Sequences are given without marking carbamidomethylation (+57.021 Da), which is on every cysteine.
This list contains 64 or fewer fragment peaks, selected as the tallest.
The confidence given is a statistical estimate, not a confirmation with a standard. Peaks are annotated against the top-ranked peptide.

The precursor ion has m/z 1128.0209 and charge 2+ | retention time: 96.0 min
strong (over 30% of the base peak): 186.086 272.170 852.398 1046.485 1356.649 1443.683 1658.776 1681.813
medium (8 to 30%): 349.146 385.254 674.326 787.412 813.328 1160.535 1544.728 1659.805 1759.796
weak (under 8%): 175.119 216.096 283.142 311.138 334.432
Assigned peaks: y1+ at 175.119, y2+ at 272.170, y3+ at 385.254, y5+ at 674.326, y6+ at 787.412, y9+ at 1046.485, y10+ at 1160.535, y12+ at 1356.649, y13+ at 1443.683, y14+ at 1544.728, y15+ at 1658.776, b2+ at 186.086, b3+ at 349.146, internal TN at 216.096, internal YF-CO at 283.142, internal YF at 311.138
Peptide call: GQYFTNTSPVNGSDICEIPR
Confidence: secure, 99%
Modifications: only the fixed ones | Theoretical neutral mass: 2254.0324 Da | Precursor mass error: -2.3 ppm | Backbone bonds with an ion: 13 of 19 | Observed mass: 2254.027 Da

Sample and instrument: Cleaved with trypsin. The mass spectrometer used for acquisition was Q Exactive.